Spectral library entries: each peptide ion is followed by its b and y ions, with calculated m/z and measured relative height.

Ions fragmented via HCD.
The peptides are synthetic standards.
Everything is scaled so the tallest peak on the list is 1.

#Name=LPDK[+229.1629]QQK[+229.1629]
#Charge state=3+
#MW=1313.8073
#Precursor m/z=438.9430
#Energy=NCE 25
Product m/z	Abund	ion
211.1441	0.083	b2
316.7001	0.042	y3(2+)
326.1711	0.042	b3
342.2181	0.333	b4(2+)
376.2757	0.958	y1
406.2474	0.333	b5(2+)
470.2767	0.208	b6(2+)
495.3290	0.500	y4(2+)
504.3343	0.542	y2
552.8425	1.000	y5(2+)
601.3689	0.791	y6(2+)
632.3929	0.250	y3
683.4290	0.042	b4

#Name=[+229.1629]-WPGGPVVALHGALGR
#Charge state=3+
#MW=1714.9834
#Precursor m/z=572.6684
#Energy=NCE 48
Product m/z	Abund	ion
175.1190	0.220	y1
232.1404	0.070	y2
305.6746	0.210	y6(2+)
416.2495	0.760	b1
473.2831	0.560	y5
513.3023	0.020	b2
570.3237	0.100	b3
610.3420	0.240	y6
627.3452	1.000	b4
723.4260	0.080	y7
794.4631	0.110	y8
823.4664	0.180	b6
893.5316	0.050	y9
922.5348	0.040	b7
992.6000	0.010	y10
993.5719	0.020	b8

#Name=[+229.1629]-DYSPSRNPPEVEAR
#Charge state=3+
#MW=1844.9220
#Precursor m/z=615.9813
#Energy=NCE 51
Product m/z	Abund	ion
175.1190	0.980	y1
246.1561	1.000	y2
345.1971	0.960	b1
350.6848	0.030	y6(2+)
375.1987	0.050	y3
399.2112	0.010	y7(2+)
468.2429	0.180	b6(2+)
474.2671	0.220	y4
508.2605	0.580	b2
525.2643	0.300	b7(2+)
573.7907	0.030	b8(2+)
595.2925	0.830	b3
603.3097	0.120	y5
622.3171	0.020	b9(2+)
686.8384	0.040	b10(2+)
692.3453	0.020	b4
700.3624	0.260	y6
736.3726	0.020	b11(2+)
751.3734	0.090	y13(2+)
779.3773	0.160	b5
797.4152	0.330	y7
911.4581	0.050	y8
935.4784	0.010	b6
1049.5214	0.010	b7

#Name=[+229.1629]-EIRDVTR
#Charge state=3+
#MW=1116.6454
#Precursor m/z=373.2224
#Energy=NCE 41
Product m/z	Abund	ion
175.1190	1.000	y1
276.1666	0.190	y2
314.7026	0.080	b3(2+)
359.2128	0.540	b1
372.2161	0.230	b4(2+)
375.2350	0.300	y3
380.2272	0.130	y6(2+)
472.2969	0.090	b2
490.2620	0.210	y4

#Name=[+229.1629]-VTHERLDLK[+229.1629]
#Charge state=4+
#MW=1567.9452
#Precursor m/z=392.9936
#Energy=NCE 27
Product m/z	Abund	ion
284.1762	0.120	b3(2+)
284.8345	0.030	b5(3+)
329.2386	0.160	b1
360.8715	1.000	b7(3+)
376.2757	0.770	y1
380.5627	0.230	y7(3+)
398.5662	0.050	b8(3+)
430.2863	0.240	b2
437.2896	0.140	y5(2+)
489.3598	0.290	y2
501.8109	0.840	y6(2+)
540.8036	0.270	b7(2+)
570.3403	0.260	y7(2+)
604.3867	0.030	y3
620.8642	0.050	y8(2+)

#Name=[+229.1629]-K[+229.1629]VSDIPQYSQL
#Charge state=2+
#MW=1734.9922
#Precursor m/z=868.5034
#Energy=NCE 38
Product m/z	Abund	ion
132.1019	0.033	y1
260.1605	0.067	y2
347.1925	0.033	y3
501.3234	0.467	b5(2+)
549.8498	0.267	b6(2+)
587.4281	0.200	b1
613.8791	0.517	b7(2+)
686.4965	0.083	b2
695.4108	0.050	b8(2+)
735.3672	0.033	y6
738.9268	0.033	b9(2+)
773.5286	0.033	b3
888.5555	1.000	b4
1001.6395	0.233	b5
1226.7509	0.050	b7

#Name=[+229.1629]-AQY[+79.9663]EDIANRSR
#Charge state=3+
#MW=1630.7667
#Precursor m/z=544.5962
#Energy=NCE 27
Product m/z	Abund	ion
175.1190	0.050	y1
209.6297	0.020	y3(2+)
262.1510	0.030	y2
266.6512	0.040	y4(2+)
301.2073	0.030	b1
302.1697	0.120	y5(2+)
358.7117	1.000	y6(2+)
416.2252	0.110	y7(2+)
429.2659	0.050	b2
603.3322	0.020	y5
672.2955	0.020	b3
685.8188	0.010	b9(2+)
729.3348	0.030	b10(2+)
801.3381	0.040	b4
916.3651	0.290	b5
1029.4492	0.010	b6

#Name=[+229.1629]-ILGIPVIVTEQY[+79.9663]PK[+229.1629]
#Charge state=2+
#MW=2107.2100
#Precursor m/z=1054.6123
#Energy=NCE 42
Product m/z	Abund	ion
343.2543	0.460	b1
376.2757	0.140	y1
456.3383	0.310	b2
473.3285	0.600	y2
513.3598	1.000	b3
626.4438	0.350	b4
716.3582	0.060	y3
723.4966	0.020	b5
822.5651	0.090	b6
935.6491	0.040	b7
1034.7175	0.020	b8
1074.5070	0.030	y6
1173.5754	0.010	y7
1482.7806	0.010	y10

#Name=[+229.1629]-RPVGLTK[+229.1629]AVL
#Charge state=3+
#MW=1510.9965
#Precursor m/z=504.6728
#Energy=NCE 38
Product m/z	Abund	ion
132.1019	0.444	y1
193.6393	0.259	b1(2+)
231.1703	0.407	y2
291.6999	0.111	b3(2+)
320.2106	0.444	b4(2+)
376.7527	0.222	b5(2+)
386.2713	0.519	b1
427.2765	0.296	b6(2+)
437.3022	0.074	y6(2+)
563.8735	0.556	y9(2+)
605.9055	0.519	b7(2+)
639.4139	0.111	b4
641.4240	1.000	b8(2+)
659.4653	0.370	y4
690.9582	0.222	b9(2+)
752.4980	0.111	b5
760.5130	0.407	y5
853.5457	0.111	b6
873.5970	0.074	y6
930.6185	0.111	y7
1126.7397	0.148	y9

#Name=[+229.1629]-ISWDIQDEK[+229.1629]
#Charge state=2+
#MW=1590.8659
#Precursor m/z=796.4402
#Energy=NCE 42
Product m/z	Abund	ion
343.2543	0.600	b1
376.2757	0.420	y1
430.2863	0.410	b2
505.3183	0.610	y2
616.3656	0.070	b3
620.3453	0.220	y3
731.3926	1.000	b4
748.4039	0.170	y4
844.4766	0.100	b5
861.4879	0.190	y5
972.5352	0.050	b6
976.5148	0.080	y6
1087.5621	0.110	b7
1162.5941	0.040	y7
1216.6047	0.030	b8
1249.6262	0.080	y8

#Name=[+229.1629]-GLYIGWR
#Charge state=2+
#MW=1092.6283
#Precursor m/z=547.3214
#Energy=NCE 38
Product m/z	Abund	ion
175.1190	0.910	y1
287.1917	0.190	b1
361.1983	0.060	y2
400.2757	0.380	b2
418.2197	0.110	y3
531.3038	0.090	y4
563.3391	1.000	b3
676.4232	0.420	b4
694.3671	0.130	y5
733.4446	0.850	b5
807.4512	0.080	y6
919.5239	0.130	b6